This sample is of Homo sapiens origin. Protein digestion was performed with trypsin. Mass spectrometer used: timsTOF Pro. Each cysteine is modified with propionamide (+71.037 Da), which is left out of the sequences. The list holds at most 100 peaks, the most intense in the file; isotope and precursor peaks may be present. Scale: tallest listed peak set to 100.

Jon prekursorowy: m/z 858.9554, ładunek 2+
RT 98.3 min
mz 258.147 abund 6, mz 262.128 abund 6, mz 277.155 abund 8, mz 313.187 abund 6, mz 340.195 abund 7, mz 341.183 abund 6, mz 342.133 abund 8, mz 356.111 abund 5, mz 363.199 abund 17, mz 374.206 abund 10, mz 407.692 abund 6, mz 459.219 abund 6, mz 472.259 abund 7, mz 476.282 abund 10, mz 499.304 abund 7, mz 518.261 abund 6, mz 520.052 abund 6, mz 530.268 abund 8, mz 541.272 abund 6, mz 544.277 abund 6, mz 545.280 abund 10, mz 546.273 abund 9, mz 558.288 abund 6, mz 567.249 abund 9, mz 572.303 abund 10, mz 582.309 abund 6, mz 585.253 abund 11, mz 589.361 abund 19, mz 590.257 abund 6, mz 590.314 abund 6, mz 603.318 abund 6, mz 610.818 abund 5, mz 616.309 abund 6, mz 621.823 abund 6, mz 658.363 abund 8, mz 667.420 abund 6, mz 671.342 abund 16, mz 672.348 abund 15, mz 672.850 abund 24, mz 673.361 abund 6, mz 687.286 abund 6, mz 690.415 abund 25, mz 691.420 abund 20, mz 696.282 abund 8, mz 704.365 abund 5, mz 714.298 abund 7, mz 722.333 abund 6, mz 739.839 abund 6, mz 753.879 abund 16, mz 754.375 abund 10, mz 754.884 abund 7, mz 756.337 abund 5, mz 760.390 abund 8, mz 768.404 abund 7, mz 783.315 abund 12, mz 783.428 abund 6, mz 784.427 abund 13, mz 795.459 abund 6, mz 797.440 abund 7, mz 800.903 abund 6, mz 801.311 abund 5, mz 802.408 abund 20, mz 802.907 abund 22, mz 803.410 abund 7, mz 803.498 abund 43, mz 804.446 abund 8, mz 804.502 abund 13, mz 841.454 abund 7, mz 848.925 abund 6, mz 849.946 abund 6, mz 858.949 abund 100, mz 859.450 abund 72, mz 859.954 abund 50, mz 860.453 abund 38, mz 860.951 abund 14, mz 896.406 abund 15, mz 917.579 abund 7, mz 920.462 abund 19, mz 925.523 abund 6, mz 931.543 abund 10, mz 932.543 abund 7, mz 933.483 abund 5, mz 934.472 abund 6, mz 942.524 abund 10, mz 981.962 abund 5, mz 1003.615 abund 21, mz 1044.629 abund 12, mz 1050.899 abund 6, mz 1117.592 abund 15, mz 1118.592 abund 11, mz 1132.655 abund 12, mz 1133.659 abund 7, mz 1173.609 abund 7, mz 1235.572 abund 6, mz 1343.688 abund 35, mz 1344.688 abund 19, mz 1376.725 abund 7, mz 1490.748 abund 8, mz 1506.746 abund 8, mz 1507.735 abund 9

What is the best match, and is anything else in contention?
LPYPEAIFEISYFK, 99%

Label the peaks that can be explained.
858.95 prec²⁺ | 859.45 prec²⁺ 13C | 859.95 prec²⁺ 13C2 | 860.45 prec²⁺ 13C3 | 1343.69 y(11) | 802.91 y(13)²⁺ 13C | 802.41 y(13)²⁺ | 1344.69 y(11) 13C | 753.88 y(12)²⁺ | 671.34 b(6) | 1117.59 y(9) | 784.43 b(7) | 1118.59 y(9) 13C | 754.38 y(12)²⁺ 13C | 374.21 b(3) | 277.16 y(2)-NH3 | 1506.75 y(12) | 768.40 y(6)-H2O | 803.41 y(13)²⁺ 13C2 | 1173.61 b(10) | 754.88 y(12)²⁺ 13C2 | 849.95 prec-H2O²⁺ | 544.28 y(4) | 933.48 y(7)